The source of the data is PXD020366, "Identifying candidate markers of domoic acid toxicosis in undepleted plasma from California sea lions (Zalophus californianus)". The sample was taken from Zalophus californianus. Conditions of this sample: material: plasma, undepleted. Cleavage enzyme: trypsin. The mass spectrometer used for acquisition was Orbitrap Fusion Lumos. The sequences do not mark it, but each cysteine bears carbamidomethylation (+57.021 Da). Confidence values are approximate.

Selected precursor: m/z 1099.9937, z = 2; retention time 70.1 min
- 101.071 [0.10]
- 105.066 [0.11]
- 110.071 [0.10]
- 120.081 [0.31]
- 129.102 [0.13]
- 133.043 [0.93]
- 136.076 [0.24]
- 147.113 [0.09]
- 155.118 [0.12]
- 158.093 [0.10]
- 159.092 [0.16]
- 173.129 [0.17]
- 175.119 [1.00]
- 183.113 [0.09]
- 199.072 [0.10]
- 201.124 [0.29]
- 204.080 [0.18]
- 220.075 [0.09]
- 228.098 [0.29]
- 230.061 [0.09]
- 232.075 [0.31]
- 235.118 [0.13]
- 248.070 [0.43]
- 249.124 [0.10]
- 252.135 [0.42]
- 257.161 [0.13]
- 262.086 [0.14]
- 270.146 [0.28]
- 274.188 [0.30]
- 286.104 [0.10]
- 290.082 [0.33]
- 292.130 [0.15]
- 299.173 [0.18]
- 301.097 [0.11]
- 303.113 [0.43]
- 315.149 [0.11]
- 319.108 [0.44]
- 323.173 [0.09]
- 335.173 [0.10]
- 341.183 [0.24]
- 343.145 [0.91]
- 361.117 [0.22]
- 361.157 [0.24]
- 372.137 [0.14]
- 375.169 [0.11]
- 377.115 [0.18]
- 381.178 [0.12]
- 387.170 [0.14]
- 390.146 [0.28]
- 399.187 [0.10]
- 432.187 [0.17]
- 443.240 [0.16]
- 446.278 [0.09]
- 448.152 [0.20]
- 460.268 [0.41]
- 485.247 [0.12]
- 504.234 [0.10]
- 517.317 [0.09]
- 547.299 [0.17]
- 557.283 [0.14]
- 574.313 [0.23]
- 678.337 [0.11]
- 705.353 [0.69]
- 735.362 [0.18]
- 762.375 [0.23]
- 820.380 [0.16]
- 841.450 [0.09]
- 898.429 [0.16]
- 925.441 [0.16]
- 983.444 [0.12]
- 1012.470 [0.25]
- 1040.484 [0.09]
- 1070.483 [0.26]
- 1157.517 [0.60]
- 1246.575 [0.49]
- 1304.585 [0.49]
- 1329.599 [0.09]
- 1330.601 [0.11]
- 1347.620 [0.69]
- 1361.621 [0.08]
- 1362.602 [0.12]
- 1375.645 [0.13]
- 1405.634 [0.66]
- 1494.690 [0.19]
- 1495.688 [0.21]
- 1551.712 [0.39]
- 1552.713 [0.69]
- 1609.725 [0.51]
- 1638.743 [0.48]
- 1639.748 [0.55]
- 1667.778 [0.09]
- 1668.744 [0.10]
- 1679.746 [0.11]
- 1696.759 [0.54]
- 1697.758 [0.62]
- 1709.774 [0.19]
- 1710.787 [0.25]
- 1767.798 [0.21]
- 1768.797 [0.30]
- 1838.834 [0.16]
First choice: LSCEASGFTFSNYGMSWVR
Posterior probability: 0.90
PTMs: only the fixed ones
Elemental formula: C97H139N25O30S2
Precursor mass error: +7.6 ppm
Share of listed intensity explained: 46%
Bonds covered: 16 of 18
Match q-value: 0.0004
Residues whose order the peaks leave open: L1-S2, F10-S11
Peaks accounted for: 175.12 -> y1; 274.19 -> y2; 460.27 -> y3; 547.30 -> y4; 678.34 -> y5; 735.36 -> y6; 898.43 -> y7; 1012.47 -> y8; 1246.58 -> y10; 1347.62 -> y11; 1494.69 -> y12; 1551.71 -> y13; 1638.74 -> y14; 1709.77 -> y15; 1838.83 -> y16; 201.12 -> b2; 361.16 -> b3; 158.09 -> y1-NH3; 257.16 -> y2-NH3; 443.24 -> y3-NH3; 1329.60 -> y11-H2O; 1330.60 -> y11-NH3; 183.11 -> b2-H2O; 343.15 -> b3-H2O; 173.13 -> a2; 292.13 -> int. SGF; 361.12 -> int. CEA; 377.12 -> int. SCE; 448.15 -> int. SCEA; 120.08 -> imm(F); 133.04 -> imm(C(cam)); 136.08 -> imm(Y); 159.09 -> imm(W); 1495.69 -> y12+i; 1552.71 -> y13+i; 1639.75 -> y14+i; 1710.79 -> y15+i